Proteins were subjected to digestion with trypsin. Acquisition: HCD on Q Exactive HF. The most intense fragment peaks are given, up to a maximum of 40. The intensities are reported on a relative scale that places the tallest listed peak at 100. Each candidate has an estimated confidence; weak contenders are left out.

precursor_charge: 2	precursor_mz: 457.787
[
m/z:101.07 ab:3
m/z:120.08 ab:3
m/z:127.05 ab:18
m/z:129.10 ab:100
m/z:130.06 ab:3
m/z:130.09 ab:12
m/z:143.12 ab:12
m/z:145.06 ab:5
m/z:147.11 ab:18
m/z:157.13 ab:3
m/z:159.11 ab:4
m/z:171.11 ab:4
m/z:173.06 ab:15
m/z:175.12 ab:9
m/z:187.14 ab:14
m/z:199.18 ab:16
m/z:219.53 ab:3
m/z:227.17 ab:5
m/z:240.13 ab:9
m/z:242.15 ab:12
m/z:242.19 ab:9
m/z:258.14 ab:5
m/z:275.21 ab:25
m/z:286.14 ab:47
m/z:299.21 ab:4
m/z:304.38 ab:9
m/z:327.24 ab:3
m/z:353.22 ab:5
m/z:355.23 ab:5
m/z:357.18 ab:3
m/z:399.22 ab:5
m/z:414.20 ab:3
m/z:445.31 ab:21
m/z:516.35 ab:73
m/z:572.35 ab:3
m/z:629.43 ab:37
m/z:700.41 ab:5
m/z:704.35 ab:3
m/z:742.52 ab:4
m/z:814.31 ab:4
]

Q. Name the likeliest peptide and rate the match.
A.
  GDLIAGLKK (0.99)

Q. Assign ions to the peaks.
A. y_1-18 at 129.10, y_1-17 at 130.09, int GL-28 at 143.12, a_2 at 145.06, y_1 at 147.11, int GL at 171.11, b_2 at 173.06, int LI-28 at 199.18, int LI at 227.17, int IAG at 242.15, int LK at 242.19, a_3 at 258.14, y_2 at 275.21, b_3 at 286.14, int GLK at 299.21, int LIAG at 355.23, b_4 at 399.22, y_4 at 445.31, y_5 at 516.35, y_6 at 629.43, y_7 at 742.52

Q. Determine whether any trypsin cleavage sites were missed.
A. The chain stayed uncut after K8, which makes 1.